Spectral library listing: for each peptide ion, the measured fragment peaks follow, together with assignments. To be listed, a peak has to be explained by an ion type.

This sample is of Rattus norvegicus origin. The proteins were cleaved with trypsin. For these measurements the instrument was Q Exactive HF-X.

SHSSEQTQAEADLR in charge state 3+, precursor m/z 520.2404
> 225.10 43 = b2
> 271.18 6 = y2-NH3
> 288.20 100 = y2
> 294.12 7 = b3-H2O
> 312.13 12 = b3
> 370.15 13 = b7-H2O(2+)
> 379.16 7 = b7(2+)
> 381.15 8 = b4-H2O
> 399.16 8 = b4
> 403.23 6 = y3
> 434.19 5 = b8-H2O(2+)
> 474.27 30 = y4
> 510.19 14 = b5-H2O
> 528.21 22 = b5
> 603.31 31 = y5
> 656.26 20 = b6
> 674.35 61 = y6
> 739.29 10 = b7-H2O
> 757.31 6 = b7
> 785.37 15 = y7-NH3
> 802.40 13 = y7
> 903.44 4 = y8
Confidence: near certain

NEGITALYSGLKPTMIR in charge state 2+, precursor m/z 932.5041
> 215.14 5 = int IT
> 216.10 12 = a2
> 226.08 13 = b2-H2O
> 227.07 6 = b2-NH3
> 244.09 94 = b2
> 254.15 7 = int GIT-H2O
> 272.16 10 = int GIT
> 283.10 4 = b3-H2O
> 284.09 9 = b3-NH3
> 288.20 5 = y2
> 301.11 100 = b3
> 343.20 5 = int GITA
> 386.20 19 = a4
> 414.20 17 = b4
> 497.23 8 = b5-H2O
> 498.22 7 = b5-NH3
> 515.25 8 = b5
> 558.29 5 = a6
> 568.27 13 = b6-H2O
> 569.26 20 = b6-NH3
> 583.32 10 = y10(2+)
> 586.28 14 = b6
> 600.32 7 = y5-NH3
> 617.34 71 = y5
> 639.87 4 = y11(2+)
> 640.37 6 = y11(2+) 13C
> 671.37 5 = a7
> 675.39 7 = y12(2+)
> 681.36 4 = b7-H2O
> 682.34 10 = b7-NH3
> 699.36 8 = b7
> 725.91 16 = y13(2+)
> 726.41 17 = y13(2+) 13C
> 745.44 25 = y6
> 810.96 10 = y15(2+)
> 858.52 9 = y7
> 915.54 40 = y8
> 924.00 7 = prec-NH3(2+)
> 985.56 4 = y9-NH3
> 1002.58 77 = y9
> 1148.62 5 = y10-NH3
> 1165.64 99 = y10
> 1278.72 53 = y11
> 1349.76 39 = y12
> 1450.81 67 = y13
> 1620.92 10 = y15
Confidence: near certain

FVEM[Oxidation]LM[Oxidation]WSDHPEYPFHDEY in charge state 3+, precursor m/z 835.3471
> 219.15 100 = a2
> 229.12 5 = int VE
> 235.12 10 = int HP
> 247.14 26 = b2
> 293.11 6 = y2-H2O
> 372.16 11 = int EM[Oxidation]L-H2O
> 376.19 9 = b3
> 382.19 5 = int PFH
> 390.17 8 = int EM[Oxidation]L
> 563.21 26 = y4
> 598.75 5 = y9(2+)
> 626.26 8 = int PFHDE
> 768.31 4 = y12(2+)
> 789.32 6 = y6-H2O
> 807.33 22 = y6
> 861.34 8 = y13(2+)
> 970.40 12 = y7
> 1196.49 21 = y9
> 1333.56 6 = y10
Confidence: near certain

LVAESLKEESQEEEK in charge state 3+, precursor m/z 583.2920
> 213.16 41 = b2
> 258.14 27 = y2-H2O
> 270.11 25 = int AES-H2O
> 276.16 24 = y2
> 288.12 32 = int AES
> 387.19 11 = y3-H2O
> 405.20 8 = y3
> 534.24 9 = y4
> 559.75 7 = y9-NH3(2+)
> 568.26 18 = y9(2+)
> 624.81 6 = y10(2+)
> 659.32 6 = y11-H2O(2+)
> 668.31 30 = y11(2+)
> 723.84 9 = y12-H2O(2+)
> 732.84 10 = y12(2+)
> 733.34 12 = y12(2+) 13C
> 749.34 18 = y6
> 768.36 100 = y13(2+)
> 817.89 22 = y14(2+)
> 860.36 9 = y7-H2O
> 878.36 20 = y7
> 989.41 13 = y8-H2O
> 1007.41 54 = y8
> 1135.50 27 = y9
> 1335.63 5 = y11
Confidence: near certain